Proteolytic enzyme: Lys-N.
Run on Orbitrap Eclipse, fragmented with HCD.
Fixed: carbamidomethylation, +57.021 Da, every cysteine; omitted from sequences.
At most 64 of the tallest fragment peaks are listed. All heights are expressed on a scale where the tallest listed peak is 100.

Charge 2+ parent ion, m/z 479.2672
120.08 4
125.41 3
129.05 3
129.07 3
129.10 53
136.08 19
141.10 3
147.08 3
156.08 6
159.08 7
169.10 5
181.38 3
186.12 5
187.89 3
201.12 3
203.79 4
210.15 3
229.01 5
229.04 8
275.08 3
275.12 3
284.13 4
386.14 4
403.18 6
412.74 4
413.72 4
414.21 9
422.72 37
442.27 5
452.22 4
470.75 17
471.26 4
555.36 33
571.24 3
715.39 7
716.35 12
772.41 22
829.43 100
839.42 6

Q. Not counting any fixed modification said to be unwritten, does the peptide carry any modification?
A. The answer is no.

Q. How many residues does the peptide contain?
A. Length: 9 residues.

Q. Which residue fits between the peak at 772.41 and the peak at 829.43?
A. The gap comes to 57.02. The residue that fits is glycine (G), residue mass 57.02.

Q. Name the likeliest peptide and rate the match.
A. KGGCPAVRL
Conf.: confident

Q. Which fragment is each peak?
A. y8 (829.43), y5 (555.36), y7 (772.41), precursor-17(2+) (470.75), y6 (715.39), b4 (403.18), b2-17 (169.10), b2 (186.12), b4-17 (386.14), b8(2+) (413.72), int. GGC (275.08)

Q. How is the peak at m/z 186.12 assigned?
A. The peak at m/z 186.12 is assigned to b2, which represents the first 2 residues (KG), charge 1+.

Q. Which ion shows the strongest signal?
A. That peak, m/z 829.43, is y8: the last 8 residues (GGCPAVRL), charge 1+.

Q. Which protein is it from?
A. Ras/Rap GTPase-activating protein SynGAP (SYNGAP1, Q96PV0), residues 394 to 402.

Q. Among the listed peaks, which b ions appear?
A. b2, b4 and b8.